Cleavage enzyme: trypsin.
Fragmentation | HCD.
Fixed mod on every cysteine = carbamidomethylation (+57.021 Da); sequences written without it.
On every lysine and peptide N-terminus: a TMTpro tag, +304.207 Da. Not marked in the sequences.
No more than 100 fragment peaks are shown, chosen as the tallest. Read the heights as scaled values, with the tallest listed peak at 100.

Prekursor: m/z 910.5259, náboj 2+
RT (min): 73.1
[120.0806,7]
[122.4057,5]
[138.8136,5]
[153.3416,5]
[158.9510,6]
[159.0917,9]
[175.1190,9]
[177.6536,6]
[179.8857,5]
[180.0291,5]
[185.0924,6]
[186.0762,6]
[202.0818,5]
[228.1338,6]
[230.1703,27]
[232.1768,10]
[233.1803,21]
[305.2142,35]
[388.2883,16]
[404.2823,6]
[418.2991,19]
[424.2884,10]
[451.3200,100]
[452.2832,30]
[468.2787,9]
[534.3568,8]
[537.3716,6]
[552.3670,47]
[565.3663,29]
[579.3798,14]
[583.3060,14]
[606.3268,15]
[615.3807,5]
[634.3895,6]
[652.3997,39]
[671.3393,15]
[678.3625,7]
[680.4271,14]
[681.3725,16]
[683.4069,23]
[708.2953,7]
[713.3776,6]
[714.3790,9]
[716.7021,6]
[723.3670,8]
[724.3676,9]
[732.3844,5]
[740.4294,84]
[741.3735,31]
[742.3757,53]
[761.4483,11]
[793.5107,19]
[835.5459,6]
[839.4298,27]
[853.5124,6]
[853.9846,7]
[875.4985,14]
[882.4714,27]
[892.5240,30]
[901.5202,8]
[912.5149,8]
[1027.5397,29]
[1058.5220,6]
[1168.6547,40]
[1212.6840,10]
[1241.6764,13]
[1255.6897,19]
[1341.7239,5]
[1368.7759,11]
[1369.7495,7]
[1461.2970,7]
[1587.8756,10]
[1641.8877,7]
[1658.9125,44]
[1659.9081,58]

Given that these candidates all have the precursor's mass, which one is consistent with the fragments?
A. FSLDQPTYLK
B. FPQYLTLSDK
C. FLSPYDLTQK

C (FLSPYDLTQK). The number of matched b and y ions is 6 for A, 4 for B and 13 for C.

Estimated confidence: high
Peak identities: 451.3200: y(1); 1168.6547: y(7); 652.3997: b(3); 305.2142: whole tag; 452.2832: b(1); 565.3663: b(2); 1027.5397: b(6); 1255.6897: y(8); 793.5107: y(4); 680.4271: y(3); 579.3798: y(2); 1241.6764: b(8); 1368.7759: y(9); 424.2884: a(1); 912.5149: b(5); 901.5202: precursor-H2O++; 120.0806: Imm-F; 634.3895: b(3)-H2O; 537.3716: a(2)